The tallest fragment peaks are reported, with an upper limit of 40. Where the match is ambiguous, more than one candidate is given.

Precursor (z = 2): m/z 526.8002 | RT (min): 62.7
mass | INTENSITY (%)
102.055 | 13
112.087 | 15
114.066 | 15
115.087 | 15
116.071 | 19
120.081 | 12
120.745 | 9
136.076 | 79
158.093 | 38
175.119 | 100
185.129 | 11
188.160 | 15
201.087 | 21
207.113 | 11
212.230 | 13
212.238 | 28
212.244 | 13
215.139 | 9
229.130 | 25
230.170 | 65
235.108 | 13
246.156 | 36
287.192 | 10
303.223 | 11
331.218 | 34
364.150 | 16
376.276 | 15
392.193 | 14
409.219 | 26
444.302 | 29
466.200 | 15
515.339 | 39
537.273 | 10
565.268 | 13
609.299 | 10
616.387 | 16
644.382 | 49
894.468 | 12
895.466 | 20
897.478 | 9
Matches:
  [+229.1629]-TIAEYAR: confident, 99%
Modified residues: a TMT 6/10/11-plex tag on the N-terminus
Mass error: -0.6 ppm
Protein: Glycogen phosphorylase (Glyp, Q9XTL9)
Taxon: Drosophila melanogaster
Measured neutral mass: 1051.586 Da
Order not fixed by the main ion series: none
Peak identities:
- imm E, 102.055
- imm R-NH3, 112.087
- imm Y, 136.076
- y1-NH3+, 158.093
- y1+, 175.119
- int IA, 185.129
- int AE, 201.087
- int YA-CO, 207.113
- y2-NH3+, 229.130
- cleaved tag, 230.170
- int YA, 235.108
- y2+, 246.156
- a1+, 303.223
- b1+, 331.218
- int AEY, 364.150
- y3-NH3+, 392.193
- y3+, 409.219
- b2+, 444.302
- b3+, 515.339
- y5+, 609.299
- a4+, 616.387
- b4+, 644.382

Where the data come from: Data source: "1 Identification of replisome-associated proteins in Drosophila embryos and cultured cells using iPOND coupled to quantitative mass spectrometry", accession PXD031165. Sample from Drosophila melanogaster. Sample details: material: whole embryos; time: 3-5 h after egg laying (post-MZT); extract: iPOND streptavidin pull-down of EdU-labelled nascent chromatin; multiplexed conditions: EdU pulse and thymidine chase replicates. Protein digestion was performed with trypsin. Tandem mass spectra were obtained by HCD.